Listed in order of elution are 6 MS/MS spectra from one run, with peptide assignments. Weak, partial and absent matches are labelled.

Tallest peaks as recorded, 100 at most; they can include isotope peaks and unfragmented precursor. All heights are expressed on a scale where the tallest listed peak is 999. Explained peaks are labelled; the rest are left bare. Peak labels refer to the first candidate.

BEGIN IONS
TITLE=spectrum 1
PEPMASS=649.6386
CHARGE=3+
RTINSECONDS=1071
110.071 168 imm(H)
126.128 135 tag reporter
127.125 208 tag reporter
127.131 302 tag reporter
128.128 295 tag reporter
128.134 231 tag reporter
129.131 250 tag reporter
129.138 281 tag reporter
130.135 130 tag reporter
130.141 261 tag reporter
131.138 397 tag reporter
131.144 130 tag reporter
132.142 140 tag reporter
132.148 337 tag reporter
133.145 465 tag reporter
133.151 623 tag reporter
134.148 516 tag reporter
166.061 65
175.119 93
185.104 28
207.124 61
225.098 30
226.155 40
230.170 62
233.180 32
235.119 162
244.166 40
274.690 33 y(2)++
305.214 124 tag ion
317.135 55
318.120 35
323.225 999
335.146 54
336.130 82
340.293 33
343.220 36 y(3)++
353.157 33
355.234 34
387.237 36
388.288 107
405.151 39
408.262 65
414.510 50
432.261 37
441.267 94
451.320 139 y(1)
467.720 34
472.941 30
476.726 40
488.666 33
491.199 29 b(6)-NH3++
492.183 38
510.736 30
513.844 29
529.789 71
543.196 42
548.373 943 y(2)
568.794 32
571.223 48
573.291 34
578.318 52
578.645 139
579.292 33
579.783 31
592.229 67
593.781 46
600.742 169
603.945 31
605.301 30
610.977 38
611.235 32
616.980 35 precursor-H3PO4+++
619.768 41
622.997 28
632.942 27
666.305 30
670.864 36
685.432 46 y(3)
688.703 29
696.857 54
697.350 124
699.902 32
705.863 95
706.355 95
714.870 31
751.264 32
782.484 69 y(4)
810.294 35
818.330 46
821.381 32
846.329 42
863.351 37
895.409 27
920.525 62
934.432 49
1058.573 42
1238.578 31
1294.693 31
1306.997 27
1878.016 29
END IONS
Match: [TMTpro]-QSHSSS[Phospho]S[Phospho]PHPK[TMTpro]
Estimated confidence: 0.25
Other contenders: [TMTpro]-QS[Phospho]HSSSS[Phospho]PHPK[TMTpro] 0.15; [TMTpro]-QSHS[Phospho]SSS[Phospho]PHPK[TMTpro] 0.15; [TMTpro]-QSHSS[Phospho]SS[Phospho]PHPK[TMTpro] 0.10
Positional isomers that this scan does not fully resolve.

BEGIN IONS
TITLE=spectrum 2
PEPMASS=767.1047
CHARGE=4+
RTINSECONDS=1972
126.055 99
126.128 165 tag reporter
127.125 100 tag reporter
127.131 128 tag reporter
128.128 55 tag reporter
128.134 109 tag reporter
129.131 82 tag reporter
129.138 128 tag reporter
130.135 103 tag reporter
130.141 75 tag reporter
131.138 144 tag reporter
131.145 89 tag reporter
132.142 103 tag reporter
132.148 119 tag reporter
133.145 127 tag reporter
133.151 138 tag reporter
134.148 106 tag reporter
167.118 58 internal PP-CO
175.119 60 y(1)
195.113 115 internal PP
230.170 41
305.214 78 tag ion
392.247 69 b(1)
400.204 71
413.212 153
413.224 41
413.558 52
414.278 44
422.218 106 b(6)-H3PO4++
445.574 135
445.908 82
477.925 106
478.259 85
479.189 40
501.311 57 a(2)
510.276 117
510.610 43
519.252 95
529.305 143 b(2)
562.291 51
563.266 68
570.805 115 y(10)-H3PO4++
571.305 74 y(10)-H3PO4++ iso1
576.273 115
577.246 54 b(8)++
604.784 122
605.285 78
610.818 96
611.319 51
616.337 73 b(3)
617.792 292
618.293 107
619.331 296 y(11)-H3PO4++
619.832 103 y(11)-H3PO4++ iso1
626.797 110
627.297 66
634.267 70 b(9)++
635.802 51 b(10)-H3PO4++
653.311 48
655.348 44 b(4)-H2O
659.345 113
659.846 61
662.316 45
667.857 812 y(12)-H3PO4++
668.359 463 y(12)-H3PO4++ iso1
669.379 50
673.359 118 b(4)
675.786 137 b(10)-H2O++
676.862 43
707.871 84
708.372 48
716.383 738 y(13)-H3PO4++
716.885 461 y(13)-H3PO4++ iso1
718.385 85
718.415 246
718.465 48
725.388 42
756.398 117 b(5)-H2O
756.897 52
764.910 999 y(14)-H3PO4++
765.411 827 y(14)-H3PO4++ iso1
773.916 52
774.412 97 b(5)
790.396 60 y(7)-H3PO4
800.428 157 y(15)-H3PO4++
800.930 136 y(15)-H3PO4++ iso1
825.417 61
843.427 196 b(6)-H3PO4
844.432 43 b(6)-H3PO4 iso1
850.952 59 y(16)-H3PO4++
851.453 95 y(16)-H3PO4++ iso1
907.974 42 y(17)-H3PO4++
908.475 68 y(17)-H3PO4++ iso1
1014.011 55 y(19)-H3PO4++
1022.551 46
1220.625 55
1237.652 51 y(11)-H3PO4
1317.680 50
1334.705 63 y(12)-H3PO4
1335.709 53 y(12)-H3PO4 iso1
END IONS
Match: [TMTpro]-SHSGTS[Phospho]PDNTAPPPPPPRPQPSHS[Phospho]R
Estimated confidence: 0.75
Other contenders: [TMTpro]-SHSGTS[Phospho]PDNTAPPPPPPRPQPS[Phospho]HSR 0.20
Positional isomers that this scan does not fully resolve.

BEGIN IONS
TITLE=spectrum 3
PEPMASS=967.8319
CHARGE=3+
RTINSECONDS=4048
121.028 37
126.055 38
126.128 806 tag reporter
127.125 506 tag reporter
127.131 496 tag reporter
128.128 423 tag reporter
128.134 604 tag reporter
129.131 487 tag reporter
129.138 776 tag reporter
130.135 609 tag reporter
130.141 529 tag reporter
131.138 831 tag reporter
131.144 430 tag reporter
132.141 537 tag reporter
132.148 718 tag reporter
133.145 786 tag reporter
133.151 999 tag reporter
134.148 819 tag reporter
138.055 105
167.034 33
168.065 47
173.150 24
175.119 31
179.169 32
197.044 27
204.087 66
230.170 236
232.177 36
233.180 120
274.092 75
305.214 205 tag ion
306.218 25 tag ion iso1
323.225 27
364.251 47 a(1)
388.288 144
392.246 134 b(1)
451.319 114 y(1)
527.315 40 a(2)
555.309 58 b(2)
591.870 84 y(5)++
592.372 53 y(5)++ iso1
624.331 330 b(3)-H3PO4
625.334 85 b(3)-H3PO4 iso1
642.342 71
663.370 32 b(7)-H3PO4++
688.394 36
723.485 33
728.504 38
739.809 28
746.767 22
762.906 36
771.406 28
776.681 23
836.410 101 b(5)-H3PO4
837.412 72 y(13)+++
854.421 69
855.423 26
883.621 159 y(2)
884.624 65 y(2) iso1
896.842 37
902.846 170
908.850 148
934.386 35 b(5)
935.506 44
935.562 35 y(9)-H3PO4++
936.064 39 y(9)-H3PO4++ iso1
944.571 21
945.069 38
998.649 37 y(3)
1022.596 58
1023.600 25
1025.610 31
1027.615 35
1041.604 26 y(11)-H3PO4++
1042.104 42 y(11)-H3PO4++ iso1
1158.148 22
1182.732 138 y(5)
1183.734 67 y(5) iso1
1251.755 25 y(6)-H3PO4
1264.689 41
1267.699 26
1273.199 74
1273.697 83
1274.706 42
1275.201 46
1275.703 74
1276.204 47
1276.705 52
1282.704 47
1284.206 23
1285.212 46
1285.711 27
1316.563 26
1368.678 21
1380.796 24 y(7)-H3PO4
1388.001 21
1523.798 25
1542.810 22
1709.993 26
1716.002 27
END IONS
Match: [TMTpro]-SYS[Phospho]PDGK[TMTpro]ES[Phospho]PSDK[TMTpro]K[TMTpro]
Estimated confidence: 0.99
Share of listed intensity explained: 81%; Bond coverage: 7 of 13; Residues whose order the peaks leave open: S3-D5, G6-S9, P10-S11

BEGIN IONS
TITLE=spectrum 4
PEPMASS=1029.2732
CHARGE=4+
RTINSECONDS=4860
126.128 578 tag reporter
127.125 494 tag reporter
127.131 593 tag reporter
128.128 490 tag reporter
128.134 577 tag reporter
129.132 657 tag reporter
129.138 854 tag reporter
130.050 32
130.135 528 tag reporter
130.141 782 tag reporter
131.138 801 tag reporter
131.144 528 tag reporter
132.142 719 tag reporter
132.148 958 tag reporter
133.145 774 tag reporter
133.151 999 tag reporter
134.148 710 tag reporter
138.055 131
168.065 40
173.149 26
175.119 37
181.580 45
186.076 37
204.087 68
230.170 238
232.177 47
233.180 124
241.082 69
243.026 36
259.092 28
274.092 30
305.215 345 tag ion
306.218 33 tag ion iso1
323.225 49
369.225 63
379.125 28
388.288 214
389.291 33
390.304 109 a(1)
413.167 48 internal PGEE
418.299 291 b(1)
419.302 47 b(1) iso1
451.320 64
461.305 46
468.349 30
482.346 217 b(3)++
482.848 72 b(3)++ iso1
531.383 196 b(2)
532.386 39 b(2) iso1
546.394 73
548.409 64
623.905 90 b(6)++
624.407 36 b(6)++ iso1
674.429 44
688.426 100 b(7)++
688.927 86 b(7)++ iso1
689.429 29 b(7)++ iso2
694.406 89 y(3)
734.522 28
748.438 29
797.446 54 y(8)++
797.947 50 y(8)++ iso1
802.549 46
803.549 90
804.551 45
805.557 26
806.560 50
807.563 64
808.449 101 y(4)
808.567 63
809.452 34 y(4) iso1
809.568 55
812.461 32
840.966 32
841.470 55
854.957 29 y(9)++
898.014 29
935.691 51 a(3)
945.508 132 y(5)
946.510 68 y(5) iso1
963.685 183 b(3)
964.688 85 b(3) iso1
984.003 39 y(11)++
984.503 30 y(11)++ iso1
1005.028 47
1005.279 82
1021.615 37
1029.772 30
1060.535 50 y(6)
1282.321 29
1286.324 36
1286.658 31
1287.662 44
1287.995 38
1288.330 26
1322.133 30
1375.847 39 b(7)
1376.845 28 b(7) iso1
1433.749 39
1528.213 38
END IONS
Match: [TMTpro]-LLK[TMTpro]PGEEPSEY[Phospho]TDEEDTK[TMTpro]DHNK[TMTpro]QD
Estimated confidence: 0.50
Other contenders: [TMTpro]-LLK[TMTpro]PGEEPSEYT[Phospho]DEEDTK[TMTpro]DHNK[TMTpro]QD 0.45
Positional isomers that this scan does not fully resolve.

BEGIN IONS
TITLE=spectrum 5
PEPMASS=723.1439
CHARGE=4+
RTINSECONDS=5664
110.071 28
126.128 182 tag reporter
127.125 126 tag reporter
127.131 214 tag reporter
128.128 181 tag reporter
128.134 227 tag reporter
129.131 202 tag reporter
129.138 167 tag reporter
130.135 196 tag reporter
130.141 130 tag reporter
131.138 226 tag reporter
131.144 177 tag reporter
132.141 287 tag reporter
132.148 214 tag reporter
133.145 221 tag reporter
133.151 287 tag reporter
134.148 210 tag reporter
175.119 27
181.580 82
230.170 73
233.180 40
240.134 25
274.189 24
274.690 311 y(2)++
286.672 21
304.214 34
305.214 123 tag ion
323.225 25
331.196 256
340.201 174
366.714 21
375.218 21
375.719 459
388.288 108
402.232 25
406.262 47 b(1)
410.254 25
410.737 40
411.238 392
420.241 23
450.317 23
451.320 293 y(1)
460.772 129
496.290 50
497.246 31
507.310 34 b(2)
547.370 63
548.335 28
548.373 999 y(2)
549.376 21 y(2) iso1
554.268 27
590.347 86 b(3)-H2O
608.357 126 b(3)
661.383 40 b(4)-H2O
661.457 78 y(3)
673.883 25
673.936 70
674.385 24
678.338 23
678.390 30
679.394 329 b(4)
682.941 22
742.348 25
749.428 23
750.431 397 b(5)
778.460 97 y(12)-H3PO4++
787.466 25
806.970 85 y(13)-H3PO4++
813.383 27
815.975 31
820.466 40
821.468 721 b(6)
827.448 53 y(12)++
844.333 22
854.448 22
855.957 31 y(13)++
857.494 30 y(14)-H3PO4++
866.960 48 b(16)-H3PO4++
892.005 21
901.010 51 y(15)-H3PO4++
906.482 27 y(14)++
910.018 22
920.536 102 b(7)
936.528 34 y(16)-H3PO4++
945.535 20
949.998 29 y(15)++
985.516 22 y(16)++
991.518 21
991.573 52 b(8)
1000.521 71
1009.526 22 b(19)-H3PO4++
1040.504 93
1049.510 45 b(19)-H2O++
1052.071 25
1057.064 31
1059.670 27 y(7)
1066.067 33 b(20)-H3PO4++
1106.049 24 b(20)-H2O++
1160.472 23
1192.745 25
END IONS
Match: [TMTpro]-TTTAAAVASTGPSSRS[Phospho]PSTLLPK[TMTpro]
Estimated confidence: 0.85
Other contenders: [TMTpro]-TTTAAAVASTGPSS[Phospho]RSPSTLLPK[TMTpro] 0.05; [TMTpro]-TTTAAAVASTGPS[Phospho]SRSPSTLLPK[TMTpro] 0.05
Positional isomers that this scan does not fully resolve.
Share of listed intensity explained: 72%; Bond coverage: 15 of 22; Residues whose order the peaks leave open: P12-S16, P17-L20

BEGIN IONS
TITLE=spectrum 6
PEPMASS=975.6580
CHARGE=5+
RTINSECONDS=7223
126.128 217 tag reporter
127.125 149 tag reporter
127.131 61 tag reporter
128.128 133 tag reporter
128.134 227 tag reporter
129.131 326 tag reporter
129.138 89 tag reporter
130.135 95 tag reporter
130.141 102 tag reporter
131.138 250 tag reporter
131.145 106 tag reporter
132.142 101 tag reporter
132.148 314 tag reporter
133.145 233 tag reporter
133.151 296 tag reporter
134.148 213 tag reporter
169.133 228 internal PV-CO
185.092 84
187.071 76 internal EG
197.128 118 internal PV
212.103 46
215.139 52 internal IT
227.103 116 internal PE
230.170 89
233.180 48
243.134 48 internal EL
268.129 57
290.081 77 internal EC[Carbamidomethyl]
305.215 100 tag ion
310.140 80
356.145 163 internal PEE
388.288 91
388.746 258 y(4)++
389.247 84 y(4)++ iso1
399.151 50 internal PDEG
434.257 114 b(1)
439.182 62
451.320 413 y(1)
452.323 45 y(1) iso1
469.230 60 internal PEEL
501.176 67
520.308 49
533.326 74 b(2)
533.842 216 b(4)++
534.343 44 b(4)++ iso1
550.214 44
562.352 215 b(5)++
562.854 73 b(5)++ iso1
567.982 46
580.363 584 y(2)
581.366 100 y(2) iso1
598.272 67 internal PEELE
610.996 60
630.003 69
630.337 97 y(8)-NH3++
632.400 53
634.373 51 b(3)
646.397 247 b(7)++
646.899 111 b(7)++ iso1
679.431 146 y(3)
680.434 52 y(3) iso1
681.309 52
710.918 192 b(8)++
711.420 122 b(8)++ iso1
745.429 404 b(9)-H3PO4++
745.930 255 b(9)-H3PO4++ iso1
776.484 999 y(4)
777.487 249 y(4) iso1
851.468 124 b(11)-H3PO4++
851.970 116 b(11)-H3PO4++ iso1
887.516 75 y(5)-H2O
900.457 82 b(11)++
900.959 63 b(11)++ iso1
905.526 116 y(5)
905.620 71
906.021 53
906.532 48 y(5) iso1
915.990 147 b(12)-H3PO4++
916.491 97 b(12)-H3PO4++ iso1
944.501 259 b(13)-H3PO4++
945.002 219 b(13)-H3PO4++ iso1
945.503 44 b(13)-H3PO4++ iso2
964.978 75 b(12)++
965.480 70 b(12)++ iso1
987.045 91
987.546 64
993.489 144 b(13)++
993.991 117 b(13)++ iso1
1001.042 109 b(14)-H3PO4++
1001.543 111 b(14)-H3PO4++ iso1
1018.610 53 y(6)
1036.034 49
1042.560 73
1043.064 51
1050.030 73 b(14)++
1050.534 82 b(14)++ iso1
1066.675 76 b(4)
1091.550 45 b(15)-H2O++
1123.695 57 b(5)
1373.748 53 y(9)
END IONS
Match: [TMTpro]-EVTK[TMTpro]GPAES[Phospho]PDEGITTTEGEGEC[Carbamidomethyl]EQT[Phospho]PEELEPVEK[TMTpro]
Estimated confidence: 0.60
Other contenders: [TMTpro]-EVTK[TMTpro]GPAES[Phospho]PDEGIT[Phospho]TTEGEGEC[Carbamidomethyl]EQTPEELEPVEK[TMTpro] 0.20; [TMTpro]-EVTK[TMTpro]GPAES[Phospho]PDEGITTT[Phospho]EGEGEC[Carbamidomethyl]EQTPEELEPVEK[TMTpro] 0.10; [TMTpro]-EVTK[TMTpro]GPAES[Phospho]PDEGITT[Phospho]TEGEGEC[Carbamidomethyl]EQTPEELEPVEK[TMTpro] 0.10
Positional isomers that this scan does not fully resolve.

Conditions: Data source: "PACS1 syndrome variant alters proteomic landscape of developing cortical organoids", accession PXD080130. Sample species: Homo sapiens. The sample: material: cortical organoids. The protease used was trypsin. Mass spectrometer: Orbitrap Fusion Lumos. Fragmentation method: HCD.